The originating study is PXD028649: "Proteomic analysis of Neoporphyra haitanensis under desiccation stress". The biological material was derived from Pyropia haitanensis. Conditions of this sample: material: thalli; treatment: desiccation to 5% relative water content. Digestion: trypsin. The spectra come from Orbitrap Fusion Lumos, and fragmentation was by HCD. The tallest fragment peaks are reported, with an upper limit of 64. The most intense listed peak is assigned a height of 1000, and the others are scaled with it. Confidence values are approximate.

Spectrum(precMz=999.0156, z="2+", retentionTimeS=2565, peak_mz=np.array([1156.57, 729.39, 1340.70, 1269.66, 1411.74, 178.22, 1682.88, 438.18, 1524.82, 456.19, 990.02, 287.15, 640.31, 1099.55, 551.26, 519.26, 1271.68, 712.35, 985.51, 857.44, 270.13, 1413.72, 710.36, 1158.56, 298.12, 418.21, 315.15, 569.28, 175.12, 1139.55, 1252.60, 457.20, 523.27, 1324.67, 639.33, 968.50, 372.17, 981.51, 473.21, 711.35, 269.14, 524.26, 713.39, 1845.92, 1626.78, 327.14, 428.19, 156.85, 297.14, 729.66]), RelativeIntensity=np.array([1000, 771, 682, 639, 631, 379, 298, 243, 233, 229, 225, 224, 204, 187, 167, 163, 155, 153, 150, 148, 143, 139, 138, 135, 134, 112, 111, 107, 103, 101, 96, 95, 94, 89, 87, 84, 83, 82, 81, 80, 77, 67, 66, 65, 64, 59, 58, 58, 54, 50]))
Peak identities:
m/z 175.12: y1 +R
m/z 418.21: y3 +NE
m/z 519.26: y4 +T
m/z 729.39: y6 +PI
m/z 857.44: y7 +Q
m/z 985.51: y8 +Q
m/z 1099.55: y9 +N
m/z 1156.57: y10 +G
m/z 1269.66: y11 +L
m/z 1340.70: y12 +A
m/z 1411.74: y13 +A
m/z 1524.82: y14 +L
m/z 1682.88: y16 +GT
m/z 315.15: b2 +QW
m/z 372.17: b3 +G
m/z 473.21: b4 +T
m/z 1139.55: y10-17
m/z 297.14: b2-18
m/z 298.12: b2-17
m/z 456.19: b4-17
m/z 569.28: b5-17
m/z 639.33: b6-18
m/z 640.31: b6-17
m/z 710.36: b7-18
m/z 711.35: b7-17
m/z 287.15: a2
m/z 990.02: prec-18^2
Putative IDs:
1) QWGTLAALGNQQPITNER (prob. 0.99)
Modified residues: none
Theoretical neutral mass: 1996.0126 Da
Precursor error: +2.0 ppm
Explained intensity: 73%
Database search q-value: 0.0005
Neutral mass: 1996.017 Da